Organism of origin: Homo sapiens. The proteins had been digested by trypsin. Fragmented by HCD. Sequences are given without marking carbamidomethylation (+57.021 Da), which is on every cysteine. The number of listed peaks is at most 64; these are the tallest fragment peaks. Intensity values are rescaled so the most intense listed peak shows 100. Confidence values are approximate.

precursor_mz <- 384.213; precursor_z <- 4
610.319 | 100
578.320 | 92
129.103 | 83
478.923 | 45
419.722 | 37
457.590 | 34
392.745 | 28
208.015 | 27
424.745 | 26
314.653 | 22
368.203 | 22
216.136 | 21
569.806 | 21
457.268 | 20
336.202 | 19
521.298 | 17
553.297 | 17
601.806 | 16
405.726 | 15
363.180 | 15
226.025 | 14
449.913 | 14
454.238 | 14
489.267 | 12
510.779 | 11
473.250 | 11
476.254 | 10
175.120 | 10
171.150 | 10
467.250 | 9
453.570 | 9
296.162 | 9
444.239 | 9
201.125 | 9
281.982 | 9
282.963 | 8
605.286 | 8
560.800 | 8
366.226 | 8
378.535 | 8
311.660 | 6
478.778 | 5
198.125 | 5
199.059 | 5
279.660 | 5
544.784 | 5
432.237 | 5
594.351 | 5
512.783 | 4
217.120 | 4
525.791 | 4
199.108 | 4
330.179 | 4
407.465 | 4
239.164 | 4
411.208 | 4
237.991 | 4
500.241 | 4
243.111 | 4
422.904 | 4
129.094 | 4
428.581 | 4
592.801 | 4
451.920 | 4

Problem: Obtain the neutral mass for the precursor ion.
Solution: 1532.823 Da, from (m/z − 1.00728) × 4.

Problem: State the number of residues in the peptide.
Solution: The peptide has 13 residues.

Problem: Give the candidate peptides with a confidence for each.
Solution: VSKNQELLSM(+15.99)GRR
Estimated confidence: near certain

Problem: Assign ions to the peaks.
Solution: 175.120 y1; 279.660 y5-CH4SO^2; 311.660 y5^2; 330.179 int SKN; 336.202 y6-CH4SO^2; 368.203 y6^2; 392.745 y7-CH4SO^2; 424.745 y7^2; 449.913 y11^3; 457.268 y8-CH4SO^2; 478.923 y12^3; 489.267 y8^2; 521.298 y9-CH4SO^2; 544.784 y9-NH3^2; 553.297 y9^2; 578.320 y10-CH4SO^2; 601.806 y10-NH3^2; 605.286 y5-NH3; 610.319 y10^2

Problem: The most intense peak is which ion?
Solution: m/z 610.319 represents y10^2, namely the last 10 residues (NQELLSMGRR), charge 2+.